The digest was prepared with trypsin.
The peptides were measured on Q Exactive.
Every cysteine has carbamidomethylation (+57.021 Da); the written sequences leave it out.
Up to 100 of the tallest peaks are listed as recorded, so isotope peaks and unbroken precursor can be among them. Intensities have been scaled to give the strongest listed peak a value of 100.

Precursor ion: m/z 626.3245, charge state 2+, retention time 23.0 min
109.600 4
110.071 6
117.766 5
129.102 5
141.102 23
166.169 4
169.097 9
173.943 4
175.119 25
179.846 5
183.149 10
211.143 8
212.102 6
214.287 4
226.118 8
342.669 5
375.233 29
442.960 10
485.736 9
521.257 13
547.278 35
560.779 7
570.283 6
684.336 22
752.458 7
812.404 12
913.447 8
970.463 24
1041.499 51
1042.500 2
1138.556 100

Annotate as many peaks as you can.
175.12 is y1 | 375.23 is y3 | 547.28 is y5 | 684.34 is y6 | 342.67 is y6^2 | 812.40 is y7 | 913.45 is y8 | 970.46 is y9 | 485.74 is y9^2 | 1041.50 is y10 | 521.26 is y10^2 | 1138.56 is y11 | 211.14 is b2 | 560.78 is y11-18^2 | 183.15 is a2 | 141.10 is int(PA-28) | 169.10 is int(PA) | 226.12 is int(PAG) | 110.07 is Imm-H | 1042.50 is y10+i

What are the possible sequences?
IPAGTQHGDSIR, secure, 99%